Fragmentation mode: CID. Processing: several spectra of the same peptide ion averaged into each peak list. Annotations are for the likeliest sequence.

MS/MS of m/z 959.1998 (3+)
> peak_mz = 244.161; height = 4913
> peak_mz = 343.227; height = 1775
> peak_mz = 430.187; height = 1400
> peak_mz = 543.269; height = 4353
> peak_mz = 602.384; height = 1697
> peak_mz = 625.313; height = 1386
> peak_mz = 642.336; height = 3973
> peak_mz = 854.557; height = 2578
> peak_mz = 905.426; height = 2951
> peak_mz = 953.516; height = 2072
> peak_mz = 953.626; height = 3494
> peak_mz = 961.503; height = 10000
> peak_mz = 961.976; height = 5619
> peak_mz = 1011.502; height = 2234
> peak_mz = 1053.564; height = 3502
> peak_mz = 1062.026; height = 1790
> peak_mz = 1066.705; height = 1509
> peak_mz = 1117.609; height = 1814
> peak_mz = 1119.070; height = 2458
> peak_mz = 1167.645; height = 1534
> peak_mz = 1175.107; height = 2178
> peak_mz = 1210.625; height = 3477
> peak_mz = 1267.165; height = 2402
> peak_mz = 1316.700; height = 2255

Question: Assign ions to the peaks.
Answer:
244.161,y2
343.227,y3
854.557,y8
953.626,y9
1066.705,y10
602.384,y11++
1053.564,y19++
1117.609,y20++
430.187,b4
543.269,b5
642.336,b6
905.426,b16++
961.976,b17++
1011.502,b18++
1062.026,b19++
1175.107,b21++
1210.625,b22++
1267.165,b23++
1316.700,b24++
625.313,b6-NH3
953.516,prec-NH3+++

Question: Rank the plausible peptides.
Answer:
- DLSNLVKPEDMITSEHLVTLLAIVPK (near certain, 99%)

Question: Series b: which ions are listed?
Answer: b4, b5, b6, b16, b17, b18, b19, b21, b22, b23 and b24.

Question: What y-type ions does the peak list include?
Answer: y2, y3, y8, y9, y10, y11, y19 and y20.

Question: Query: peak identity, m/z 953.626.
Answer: m/z 953.626 is assigned as y9, that is, the last 9 residues (VTLLAIVPK), charge 1+.